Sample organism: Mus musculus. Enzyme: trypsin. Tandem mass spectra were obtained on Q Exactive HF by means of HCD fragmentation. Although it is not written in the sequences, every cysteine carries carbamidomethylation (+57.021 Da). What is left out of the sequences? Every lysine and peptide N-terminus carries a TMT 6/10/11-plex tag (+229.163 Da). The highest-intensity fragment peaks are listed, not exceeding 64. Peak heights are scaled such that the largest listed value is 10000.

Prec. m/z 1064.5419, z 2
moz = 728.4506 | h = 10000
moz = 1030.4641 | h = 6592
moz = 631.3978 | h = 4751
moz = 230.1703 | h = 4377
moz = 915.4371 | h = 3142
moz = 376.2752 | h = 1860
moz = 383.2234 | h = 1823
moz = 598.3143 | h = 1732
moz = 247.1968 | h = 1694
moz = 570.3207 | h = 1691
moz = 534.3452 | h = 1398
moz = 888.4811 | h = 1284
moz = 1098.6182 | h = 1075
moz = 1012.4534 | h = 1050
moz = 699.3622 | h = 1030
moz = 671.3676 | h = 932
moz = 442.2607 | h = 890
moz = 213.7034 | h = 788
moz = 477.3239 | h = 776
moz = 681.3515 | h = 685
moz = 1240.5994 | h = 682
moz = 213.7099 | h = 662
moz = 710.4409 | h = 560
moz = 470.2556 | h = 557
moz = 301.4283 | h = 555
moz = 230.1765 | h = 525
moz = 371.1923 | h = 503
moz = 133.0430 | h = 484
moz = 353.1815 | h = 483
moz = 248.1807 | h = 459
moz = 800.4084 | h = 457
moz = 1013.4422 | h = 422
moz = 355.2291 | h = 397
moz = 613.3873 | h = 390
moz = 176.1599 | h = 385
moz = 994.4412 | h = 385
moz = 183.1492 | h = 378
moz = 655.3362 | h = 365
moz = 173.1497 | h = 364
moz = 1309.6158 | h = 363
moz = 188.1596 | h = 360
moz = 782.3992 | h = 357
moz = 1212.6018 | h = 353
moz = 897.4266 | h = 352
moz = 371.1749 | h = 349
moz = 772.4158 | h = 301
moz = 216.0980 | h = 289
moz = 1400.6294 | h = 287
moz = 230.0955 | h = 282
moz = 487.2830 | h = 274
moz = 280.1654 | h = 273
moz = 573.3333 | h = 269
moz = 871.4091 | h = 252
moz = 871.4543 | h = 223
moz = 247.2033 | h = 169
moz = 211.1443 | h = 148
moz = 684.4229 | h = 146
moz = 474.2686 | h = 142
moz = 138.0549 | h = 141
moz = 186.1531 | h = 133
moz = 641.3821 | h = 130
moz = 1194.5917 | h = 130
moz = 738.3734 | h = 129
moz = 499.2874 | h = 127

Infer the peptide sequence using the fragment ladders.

The 2+ precursor at m/z 1064.5419 corresponds to a neutral mass of 2127.069 Da.

y ions in order from the C-terminus, measured from water plus a proton (19.018):
y1 376.2752: +357.2574 = K(+229.16)
y2 477.3239: +101.0487 = T
y3 534.3452: +57.0213 = G
y4 631.3978: +97.0526 = P
y5 728.4506: +97.0528 = P
y6 888.4811: +160.0305 = C(+57.02)
y8 1098.6182: +210.1371 = a gap that could be L/I + P
Beyond the last y ion, up to the whole peptide (MH+): 1029.46 = a gap, left open

Starting from a proton (1.007), the b series reads from the N-terminus:
b1 383.2234: +382.2161 = H(+15.99) with the terminal +229.16
b2 470.2556: +87.0322 = S
b3 598.3143: +128.0587 = Q
b4 699.3622: +101.0479 = T
b5 800.4084: +101.0462 = T
b6 915.4371: +115.0287 = D
b7 1030.4641: +115.0270 = D
b9 1240.5994: +210.1353 = a gap that could be L/I + P
b10 1400.6294: +160.0300 = C(+57.02)

Partial sequence: H(ox)SQTTDD[gap 210.1353]CPPGTK.

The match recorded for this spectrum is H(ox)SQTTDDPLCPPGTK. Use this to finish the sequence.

210.1353 = PL (calculated 210.137)
Total: 2127.067 Da calculated, 2127.069 Da from the precursor.

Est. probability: 0.90
Peak assignments: y1 = 376.2752, y2 = 477.3239, y3 = 534.3452, y4 = 631.3978, y5 = 728.4506, y6 = 888.4811, y8 = 1098.6182, b1 = 383.2234, b2 = 470.2556, b3 = 598.3143, b4 = 699.3622, b5 = 800.4084, b6 = 915.4371, b7 = 1030.4641, b9 = 1240.5994, b10 = 1400.6294, y4-H2O = 613.3873, y5-H2O = 710.4409, y6-NH3 = 871.4543, b4-H2O = 681.3515, b5-H2O = 782.3992, b6-H2O = 897.4266, b7-H2O = 1012.4534, b7-NH3 = 1013.4422, a1 = 355.2291, a2 = 442.2607, a3 = 570.3207, a4 = 671.3676, a5 = 772.4158, a9 = 1212.6018, PL-CO internal = 183.1492, PL internal = 211.1443, SQ internal = 216.0980, PPGT internal = 353.1815, PLC internal = 371.1749, imm(C(cam)) = 133.0430, cleaved tag = 230.1703